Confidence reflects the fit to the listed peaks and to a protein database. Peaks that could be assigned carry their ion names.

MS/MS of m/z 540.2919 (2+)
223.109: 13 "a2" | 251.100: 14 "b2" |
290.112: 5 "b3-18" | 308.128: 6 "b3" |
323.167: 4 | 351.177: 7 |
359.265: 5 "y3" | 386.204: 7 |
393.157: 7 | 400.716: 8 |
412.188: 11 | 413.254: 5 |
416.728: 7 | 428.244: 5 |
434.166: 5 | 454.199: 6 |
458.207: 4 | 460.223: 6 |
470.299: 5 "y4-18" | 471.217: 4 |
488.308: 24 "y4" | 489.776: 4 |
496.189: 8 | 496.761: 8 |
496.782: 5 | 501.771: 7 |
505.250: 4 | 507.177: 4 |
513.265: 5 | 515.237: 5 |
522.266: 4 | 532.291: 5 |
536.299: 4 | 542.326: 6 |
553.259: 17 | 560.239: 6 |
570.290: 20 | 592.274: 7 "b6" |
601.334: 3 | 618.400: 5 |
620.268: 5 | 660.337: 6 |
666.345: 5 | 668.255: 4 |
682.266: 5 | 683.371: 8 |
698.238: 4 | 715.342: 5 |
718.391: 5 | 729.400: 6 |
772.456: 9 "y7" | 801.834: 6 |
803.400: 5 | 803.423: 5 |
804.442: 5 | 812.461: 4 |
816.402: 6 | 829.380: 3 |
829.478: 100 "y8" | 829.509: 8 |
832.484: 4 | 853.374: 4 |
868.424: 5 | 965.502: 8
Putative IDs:
1) SYGGNIEVIK: 0.99
Mods: none
Elemental formula: C48H78N12O16
Calculated mass: 1078.5659 Da
Matched intensity: 37%
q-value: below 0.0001
Organism: Brucella abortus
Residues whose order the peaks leave open: S1-Y2, G4-I6, V8-K10

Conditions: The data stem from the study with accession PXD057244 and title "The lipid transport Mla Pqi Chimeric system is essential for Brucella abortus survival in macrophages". The sample derives from Brucella abortus. Sample conditions: material: cell lysate; extract: Strep-tag affinity pull-down of MpcA (MagStrep XT beads). The digestion used trypsin. Instrument for these spectra: timsTOF Pro.